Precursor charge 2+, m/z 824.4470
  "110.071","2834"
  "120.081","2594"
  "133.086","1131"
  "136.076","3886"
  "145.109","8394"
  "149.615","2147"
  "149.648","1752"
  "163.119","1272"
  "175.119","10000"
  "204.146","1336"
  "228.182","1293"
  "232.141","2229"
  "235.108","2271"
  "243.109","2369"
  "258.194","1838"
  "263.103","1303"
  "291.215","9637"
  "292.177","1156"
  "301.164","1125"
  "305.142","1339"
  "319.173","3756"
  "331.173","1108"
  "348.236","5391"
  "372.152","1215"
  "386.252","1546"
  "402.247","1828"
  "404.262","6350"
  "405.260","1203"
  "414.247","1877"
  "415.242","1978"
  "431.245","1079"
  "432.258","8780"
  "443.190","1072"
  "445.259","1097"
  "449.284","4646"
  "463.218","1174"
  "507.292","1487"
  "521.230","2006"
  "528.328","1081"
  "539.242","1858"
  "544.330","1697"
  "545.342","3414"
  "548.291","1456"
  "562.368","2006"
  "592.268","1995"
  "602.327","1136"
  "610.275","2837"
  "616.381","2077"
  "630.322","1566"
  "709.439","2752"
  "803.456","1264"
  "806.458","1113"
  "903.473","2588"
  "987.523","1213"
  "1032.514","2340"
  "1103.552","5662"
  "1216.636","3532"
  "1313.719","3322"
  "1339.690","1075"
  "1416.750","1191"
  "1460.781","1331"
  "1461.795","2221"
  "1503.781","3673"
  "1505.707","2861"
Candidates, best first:
- [iTRAQ4plex]-SSLLAENQILMER (99%)
Mods: an iTRAQ 4-plex tag on the N-terminus
Chemical formula: C67[13C]3H122N19[15N]O23S
Theoretical neutral mass: 1646.8783 Da
Share of listed intensity explained: 42%
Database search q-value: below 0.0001
Species: Mus musculus
Measured neutral mass: 1646.879 Da
Order taken from the database: N7-Q8, L10-E12
Fragment ions:
175.119 y1+
548.291 y4+
903.473 y7+
1032.514 y8+
1103.552 y9+
1216.636 y10+
1416.750 y12+
232.141 b1+
319.173 b2+
432.258 b3+
545.342 b4+
616.381 b5+
987.523 b8+
301.164 b2-H2O+
414.247 b3-H2O+
204.146 a1+
404.262 a3+
372.152 internal ENQ
443.190 internal AENQ
145.109 tag ion

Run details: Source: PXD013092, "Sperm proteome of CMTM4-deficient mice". The biological material was derived from Mus musculus. Recorded for this sample: material: sperm; itraq mix: Cmtm4 knockout and wild type. Protein cleavage by trypsin. Data were collected on Q Exactive.